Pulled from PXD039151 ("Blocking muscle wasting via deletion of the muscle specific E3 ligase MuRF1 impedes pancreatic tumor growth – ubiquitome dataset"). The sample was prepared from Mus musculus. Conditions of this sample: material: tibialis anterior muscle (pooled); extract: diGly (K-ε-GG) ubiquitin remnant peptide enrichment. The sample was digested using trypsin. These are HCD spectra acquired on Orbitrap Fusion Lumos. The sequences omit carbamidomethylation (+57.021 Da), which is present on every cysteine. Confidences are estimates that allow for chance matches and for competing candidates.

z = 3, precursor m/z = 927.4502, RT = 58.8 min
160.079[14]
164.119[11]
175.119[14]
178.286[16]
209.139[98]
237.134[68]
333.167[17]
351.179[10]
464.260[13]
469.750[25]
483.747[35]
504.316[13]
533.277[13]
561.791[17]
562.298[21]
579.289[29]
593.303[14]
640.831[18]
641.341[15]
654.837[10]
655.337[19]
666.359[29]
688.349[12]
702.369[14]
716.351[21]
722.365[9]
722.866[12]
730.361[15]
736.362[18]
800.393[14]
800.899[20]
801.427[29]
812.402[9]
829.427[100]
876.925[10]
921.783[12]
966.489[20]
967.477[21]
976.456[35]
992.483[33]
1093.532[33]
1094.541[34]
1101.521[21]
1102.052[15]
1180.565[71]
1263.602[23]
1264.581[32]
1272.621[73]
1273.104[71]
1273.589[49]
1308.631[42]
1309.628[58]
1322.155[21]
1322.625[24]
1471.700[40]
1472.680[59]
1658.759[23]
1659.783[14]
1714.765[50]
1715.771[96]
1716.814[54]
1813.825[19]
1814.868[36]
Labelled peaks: 175.119 -> y1, 209.139 -> a2, 237.134 -> b2, 333.167 -> b3-H2O, 351.179 -> b3, 464.260 -> b4, 483.747 -> b8++, 533.277 -> b9++, 561.791 -> b10++, 562.298 -> b10++ 13C, 579.289 -> b5, 654.837 -> b11++, 666.359 -> y6, 688.349 -> a6, 716.351 -> b6, 736.362 -> b12++, 800.899 -> b13++, 812.402 -> b7-NH3, 829.427 -> b7, 921.783 -> p-NH3+++, 966.489 -> b8, 976.456 -> b16++, 992.483 -> y8, 1093.532 -> y9, 1094.541 -> y9 13C, 1101.521 -> y18++, 1180.565 -> y10, 1263.602 -> y21-H2O++, 1272.621 -> y21++, 1309.628 -> y11, 1322.155 -> y22++, 1471.700 -> b12, 1472.680 -> y12, 1658.759 -> y13, 1715.771 -> y14, 1814.868 -> y15
Ranking: {"HVNIDHLHVGWYQ[Deamidated]STYYGSFVTR": "low", "HVNIDHLHVGWYQSTYYGSFVTR at M+1": "very low"}
Deamidation and a 13C precursor both add about 1 Da.